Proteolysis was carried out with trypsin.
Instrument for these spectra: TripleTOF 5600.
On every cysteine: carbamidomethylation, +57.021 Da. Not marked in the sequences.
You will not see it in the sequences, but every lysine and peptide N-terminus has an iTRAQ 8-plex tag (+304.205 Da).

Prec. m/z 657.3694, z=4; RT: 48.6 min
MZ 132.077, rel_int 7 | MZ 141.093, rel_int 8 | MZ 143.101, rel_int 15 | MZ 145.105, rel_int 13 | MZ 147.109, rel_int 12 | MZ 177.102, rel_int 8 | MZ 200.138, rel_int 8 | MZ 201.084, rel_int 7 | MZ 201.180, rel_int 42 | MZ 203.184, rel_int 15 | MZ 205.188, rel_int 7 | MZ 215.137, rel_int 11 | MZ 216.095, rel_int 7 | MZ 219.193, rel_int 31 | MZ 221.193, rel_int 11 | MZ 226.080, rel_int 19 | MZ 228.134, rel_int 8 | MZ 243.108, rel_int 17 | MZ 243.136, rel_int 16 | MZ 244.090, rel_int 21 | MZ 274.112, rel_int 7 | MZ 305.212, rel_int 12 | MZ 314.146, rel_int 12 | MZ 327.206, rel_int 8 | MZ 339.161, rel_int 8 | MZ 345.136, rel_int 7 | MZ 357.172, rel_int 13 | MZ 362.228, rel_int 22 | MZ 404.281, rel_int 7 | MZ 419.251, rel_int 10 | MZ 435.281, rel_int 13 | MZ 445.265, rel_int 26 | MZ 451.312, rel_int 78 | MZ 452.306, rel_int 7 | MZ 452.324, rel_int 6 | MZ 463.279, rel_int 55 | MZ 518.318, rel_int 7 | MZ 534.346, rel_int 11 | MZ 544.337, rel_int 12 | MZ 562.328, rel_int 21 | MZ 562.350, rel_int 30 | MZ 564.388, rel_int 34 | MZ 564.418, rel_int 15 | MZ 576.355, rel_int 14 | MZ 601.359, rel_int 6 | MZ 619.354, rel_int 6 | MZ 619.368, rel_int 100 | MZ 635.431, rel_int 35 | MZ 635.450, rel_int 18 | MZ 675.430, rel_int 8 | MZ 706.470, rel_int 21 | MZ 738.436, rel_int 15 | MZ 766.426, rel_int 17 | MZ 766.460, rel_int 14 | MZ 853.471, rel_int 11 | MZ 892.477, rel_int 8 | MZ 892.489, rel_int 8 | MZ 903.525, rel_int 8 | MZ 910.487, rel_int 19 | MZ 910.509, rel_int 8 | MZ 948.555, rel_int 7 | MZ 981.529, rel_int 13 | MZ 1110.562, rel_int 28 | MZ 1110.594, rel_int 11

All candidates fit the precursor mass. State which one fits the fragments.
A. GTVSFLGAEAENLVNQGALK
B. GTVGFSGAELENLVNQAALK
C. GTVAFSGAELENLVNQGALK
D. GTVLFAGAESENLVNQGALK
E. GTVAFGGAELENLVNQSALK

Chosen: B (GTVGFSGAELENLVNQAALK).

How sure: 0.99
Identified fragments: 619.37 -> b_4, 451.31 -> y_1, 463.28 -> b_2, 635.43 -> y_3, 564.39 -> y_2, 562.35 -> b_3, 1110.56 -> b_9, 445.27 -> b_2-H2O, 362.23 -> b_1, 706.47 -> y_4, 244.09 -> internal-EN, 226.08 -> internal-EN-H2O, 910.49 -> b_7, 243.11 -> internal-NQ, 766.43 -> b_5, 738.44 -> a_5, 357.17 -> internal-LEN, 981.53 -> b_8, 435.28 -> a_2, 314.15 -> internal-NQA, 544.34 -> b_3-H2O, 305.21 -> intact tag, 853.47 -> b_6, 534.35 -> a_3, 892.49 -> b_7-H2O, 228.13 -> internal-NL, 200.14 -> internal-NL-CO, 339.16 -> internal-LEN-H2O, 345.14 -> internal-SGAE, 201.08 -> internal-AE, 948.56 -> y_6, 216.10 -> internal-SGA, 601.36 -> b_4-H2O